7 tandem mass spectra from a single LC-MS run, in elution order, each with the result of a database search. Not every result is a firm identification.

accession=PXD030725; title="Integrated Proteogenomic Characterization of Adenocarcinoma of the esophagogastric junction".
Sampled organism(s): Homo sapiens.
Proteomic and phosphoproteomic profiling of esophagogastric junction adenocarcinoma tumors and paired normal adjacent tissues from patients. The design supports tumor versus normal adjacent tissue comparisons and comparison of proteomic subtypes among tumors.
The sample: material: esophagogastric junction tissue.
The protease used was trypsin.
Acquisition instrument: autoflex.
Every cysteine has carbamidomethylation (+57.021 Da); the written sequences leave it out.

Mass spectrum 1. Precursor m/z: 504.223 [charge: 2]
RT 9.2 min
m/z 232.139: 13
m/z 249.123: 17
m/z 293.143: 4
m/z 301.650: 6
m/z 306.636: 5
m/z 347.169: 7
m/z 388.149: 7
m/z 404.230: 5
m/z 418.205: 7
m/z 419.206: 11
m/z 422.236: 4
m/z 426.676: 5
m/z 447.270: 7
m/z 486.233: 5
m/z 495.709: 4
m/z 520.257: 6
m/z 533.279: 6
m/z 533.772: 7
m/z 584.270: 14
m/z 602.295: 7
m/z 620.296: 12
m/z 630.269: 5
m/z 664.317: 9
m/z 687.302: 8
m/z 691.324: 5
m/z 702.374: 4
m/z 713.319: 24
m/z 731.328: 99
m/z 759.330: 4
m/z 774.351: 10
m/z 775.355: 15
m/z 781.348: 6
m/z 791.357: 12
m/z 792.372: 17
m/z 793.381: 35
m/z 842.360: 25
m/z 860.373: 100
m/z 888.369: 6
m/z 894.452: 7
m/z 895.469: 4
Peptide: FEE(-18.01)TTADGR
Conf.: 60%
Other contenders: FEET(-18.01)TADGR [15%]; FEETT(-18.01)ADGR [15%]
The fragments leave the site open.
Peak labels (top candidate): y2 (232.139), y3 (347.169), y4 (418.205), y6 (620.296), y7 (731.328), y8 (860.373), b3 (388.149), y6-H2O++ (301.650), y7-H2O (713.319), y8-H2O (842.360), a2 (249.123), p-NH3++ (495.709)

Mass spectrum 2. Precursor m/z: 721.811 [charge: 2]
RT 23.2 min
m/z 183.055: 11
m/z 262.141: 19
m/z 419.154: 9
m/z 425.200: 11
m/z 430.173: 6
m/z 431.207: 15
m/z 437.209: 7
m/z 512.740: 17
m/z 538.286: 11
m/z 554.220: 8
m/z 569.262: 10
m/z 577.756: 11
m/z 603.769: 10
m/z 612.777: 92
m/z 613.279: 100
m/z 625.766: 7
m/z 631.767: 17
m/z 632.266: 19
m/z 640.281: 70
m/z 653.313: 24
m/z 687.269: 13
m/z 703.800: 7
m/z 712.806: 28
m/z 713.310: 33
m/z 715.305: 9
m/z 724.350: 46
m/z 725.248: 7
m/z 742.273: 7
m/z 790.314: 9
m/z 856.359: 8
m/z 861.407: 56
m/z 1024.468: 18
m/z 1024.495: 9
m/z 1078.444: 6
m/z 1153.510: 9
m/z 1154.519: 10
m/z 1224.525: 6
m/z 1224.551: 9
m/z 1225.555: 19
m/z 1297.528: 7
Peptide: W(+31.99)AEYHADIYDK
Conf.: 90%
Other contenders: none found
Peak labels: y2 (262.141), y3 (425.200), y4 (538.286), y5 (653.313), y6 (724.350), y7 (861.407), y7++ (431.207), y8 (1024.468), y8++ (512.740), y9 (1153.510), y10 (1224.551), y10++ (612.777), b3 (419.154), b6 (790.314), y10-H2O++ (603.769), p-H2O++ (712.806), internal EYH (430.173), y10++ isotope (613.279), p-H2O++ isotope (713.310), y9 isotope (1154.519)

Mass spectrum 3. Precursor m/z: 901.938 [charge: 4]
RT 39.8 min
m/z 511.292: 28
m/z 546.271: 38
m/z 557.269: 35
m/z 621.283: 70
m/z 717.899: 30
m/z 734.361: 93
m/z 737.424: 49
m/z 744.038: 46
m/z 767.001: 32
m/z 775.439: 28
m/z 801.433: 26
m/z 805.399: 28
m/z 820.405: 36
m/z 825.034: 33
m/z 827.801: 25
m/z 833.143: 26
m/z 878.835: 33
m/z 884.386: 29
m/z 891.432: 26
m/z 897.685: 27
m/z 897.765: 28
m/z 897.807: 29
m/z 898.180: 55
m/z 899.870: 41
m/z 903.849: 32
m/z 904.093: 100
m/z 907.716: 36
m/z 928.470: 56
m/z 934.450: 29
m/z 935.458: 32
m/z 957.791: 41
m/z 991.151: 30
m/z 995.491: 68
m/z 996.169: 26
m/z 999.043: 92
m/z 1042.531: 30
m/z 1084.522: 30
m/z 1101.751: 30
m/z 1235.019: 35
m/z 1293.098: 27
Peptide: KNNPAIVIIGNN(+0.98)GQIHYDHQNDGASQALASCQR
Conf.: 35%
Other contenders: KNNPAIVIIGNNGQIHYDHQNDGASQALASCQR as its M+1 isotope [15%]; KNNPAIVIIGNNGQIHYDHQNDGASQ(+0.98)ALASCQR [5%]; KNNPAIVIIGN(+0.98)NGQIHYDHQNDGASQALASCQR [5%]
Peak labels (top candidate): y5 (621.283), y6 (734.361), y7 (805.399), y10++ (546.271), y20+++ (767.001), b7 (737.424), b14++ (717.899), b25+++ (891.432), b27+++ (957.791), b28+++ (995.491), p-NH3++++ (897.685)

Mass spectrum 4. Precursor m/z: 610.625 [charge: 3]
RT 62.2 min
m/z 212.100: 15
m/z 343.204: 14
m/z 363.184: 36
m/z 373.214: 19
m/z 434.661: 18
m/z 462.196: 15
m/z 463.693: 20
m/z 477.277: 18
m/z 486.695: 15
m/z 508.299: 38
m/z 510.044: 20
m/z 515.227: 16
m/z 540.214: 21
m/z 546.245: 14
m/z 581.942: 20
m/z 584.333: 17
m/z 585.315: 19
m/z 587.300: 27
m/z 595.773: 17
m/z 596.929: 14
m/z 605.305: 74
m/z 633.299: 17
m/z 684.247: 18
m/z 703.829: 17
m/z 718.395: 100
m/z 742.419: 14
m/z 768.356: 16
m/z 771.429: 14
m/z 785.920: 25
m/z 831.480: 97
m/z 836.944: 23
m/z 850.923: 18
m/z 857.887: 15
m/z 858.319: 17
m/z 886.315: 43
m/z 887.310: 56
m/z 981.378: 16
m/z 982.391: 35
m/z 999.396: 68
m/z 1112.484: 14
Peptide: MWNHDDSLLLELDTK
Conf.: 90%
Other contenders: none found
Peak labels: y3 (363.184), y5 (605.305), y6 (718.395), y7 (831.480), b5 (684.247), b7 (886.315), b8 (999.396), b9 (1112.484), y5-H2O (587.300), b7-H2O++ (434.661), b8-H2O (981.378), b8-NH3 (982.391), a7 (858.319)

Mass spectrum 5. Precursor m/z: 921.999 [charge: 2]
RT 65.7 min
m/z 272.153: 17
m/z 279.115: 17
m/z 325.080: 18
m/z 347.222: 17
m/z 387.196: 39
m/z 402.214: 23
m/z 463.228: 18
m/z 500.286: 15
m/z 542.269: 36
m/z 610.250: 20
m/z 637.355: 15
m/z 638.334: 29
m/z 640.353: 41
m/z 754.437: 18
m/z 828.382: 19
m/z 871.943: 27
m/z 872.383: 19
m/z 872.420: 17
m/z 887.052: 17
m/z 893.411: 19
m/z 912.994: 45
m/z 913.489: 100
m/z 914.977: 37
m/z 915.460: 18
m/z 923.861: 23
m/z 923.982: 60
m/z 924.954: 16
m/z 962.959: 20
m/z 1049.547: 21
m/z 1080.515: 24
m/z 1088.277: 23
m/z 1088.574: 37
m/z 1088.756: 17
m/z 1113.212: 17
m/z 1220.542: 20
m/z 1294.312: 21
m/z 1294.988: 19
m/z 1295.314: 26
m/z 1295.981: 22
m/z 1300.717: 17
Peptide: QHYLLVGAGAIGCELLK as its M+1 isotope
Conf.: 35%
Other contenders: none found
Peak labels: y11 (1088.574), y13 (1300.717), b4 (542.269), b6 (754.437), b5-H2O (637.355), b5-NH3 (638.334), p-NH3++ (912.994), p-NH3++ isotope (913.489)

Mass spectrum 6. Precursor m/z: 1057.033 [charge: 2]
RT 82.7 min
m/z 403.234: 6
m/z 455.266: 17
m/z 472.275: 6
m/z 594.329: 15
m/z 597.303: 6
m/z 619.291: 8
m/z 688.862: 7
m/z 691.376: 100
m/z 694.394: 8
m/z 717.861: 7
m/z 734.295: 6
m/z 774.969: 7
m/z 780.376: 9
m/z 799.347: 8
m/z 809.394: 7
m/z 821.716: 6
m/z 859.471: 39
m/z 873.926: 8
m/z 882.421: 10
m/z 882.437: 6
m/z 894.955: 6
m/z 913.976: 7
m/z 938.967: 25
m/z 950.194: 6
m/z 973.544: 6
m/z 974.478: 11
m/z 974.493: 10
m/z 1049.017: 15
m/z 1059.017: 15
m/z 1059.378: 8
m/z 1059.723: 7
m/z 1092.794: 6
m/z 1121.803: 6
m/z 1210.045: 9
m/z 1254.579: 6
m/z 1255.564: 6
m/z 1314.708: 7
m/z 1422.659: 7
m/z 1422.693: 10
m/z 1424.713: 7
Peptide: QCPLYHPSSALPAPPFIAF
Conf.: 90%
Other contenders: none found
Peak labels: y5 (594.329), y6 (691.376), y8 (859.471), y13 (1314.708), b6 (799.347), b11 (1254.579), b13 (1422.693), b16++ (882.437), b17++ (938.967), b18++ (974.493), b11-NH3++ (619.291), b16-NH3++ (873.926), internal PPFI (455.266)

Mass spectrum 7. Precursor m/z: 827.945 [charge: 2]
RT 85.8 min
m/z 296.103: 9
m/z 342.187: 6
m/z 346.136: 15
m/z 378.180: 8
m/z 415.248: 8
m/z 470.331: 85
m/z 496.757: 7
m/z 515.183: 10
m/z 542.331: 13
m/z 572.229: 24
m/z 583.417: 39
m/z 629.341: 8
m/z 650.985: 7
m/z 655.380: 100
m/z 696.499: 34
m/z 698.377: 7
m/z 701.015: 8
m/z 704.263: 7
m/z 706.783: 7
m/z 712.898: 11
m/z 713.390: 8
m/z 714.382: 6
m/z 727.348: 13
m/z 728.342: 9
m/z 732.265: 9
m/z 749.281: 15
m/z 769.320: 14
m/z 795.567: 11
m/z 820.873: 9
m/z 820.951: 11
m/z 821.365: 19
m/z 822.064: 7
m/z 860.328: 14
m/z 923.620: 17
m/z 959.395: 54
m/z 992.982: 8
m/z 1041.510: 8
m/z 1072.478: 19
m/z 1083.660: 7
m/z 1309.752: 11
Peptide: (+26.02)-FGDPECQVILPLLK
Conf.: 90%
Other contenders: none found
Peak labels: y4 (470.331), y5 (583.417), y6 (696.499), y7 (795.567), y8 (923.620), y9 (1083.660), y9++ (542.331), y11 (1309.752), y11++ (655.380), y12++ (712.898), b3 (346.136), b5 (572.229), b6 (732.265), b7 (860.328), b8 (959.395), b9 (1072.478), internal PECQVI (727.348)